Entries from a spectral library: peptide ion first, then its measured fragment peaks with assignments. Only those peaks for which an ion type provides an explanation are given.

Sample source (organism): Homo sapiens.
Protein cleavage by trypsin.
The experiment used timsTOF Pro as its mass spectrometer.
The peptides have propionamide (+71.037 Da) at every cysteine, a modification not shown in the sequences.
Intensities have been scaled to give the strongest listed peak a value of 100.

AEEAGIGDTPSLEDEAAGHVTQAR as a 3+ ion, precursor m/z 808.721
- 2224.058: 18 [y22]
- 2095.004: 39 [y21]
- 2023.970: 75 [y20]
- 2005.962: 4 [y20-H2O]
- 1853.867: 100 [y18]
- 1796.853: 19 [y17]
- 1681.812: 10 [y16]
- 1580.769: 75 [y15]
- 1283.592: 5 [y12]
- 910.479: 6 [y9]
- 844.373: 6 [b9]
- 839.447: 6 [y8]
- 768.408: 8 [y7]
- 698.840: 4 [y13²⁺]
- 628.292: 9 [b7]
- 574.331: 8 [y5]
- 571.277: 29 [b6]
- 553.264: 6 [b6-H2O]
- 543.279: 22 [a6]
- 542.247: 7 [int PSLED]
- 475.269: 5 [y4]
- 458.190: 32 [b5]
- 387.151: 4 [int EEAG]
- 383.158: 4 [b4-H2O]
- 330.128: 8 [b3]
- 312.122: 9 [b3-H2O]
Confidence: near certain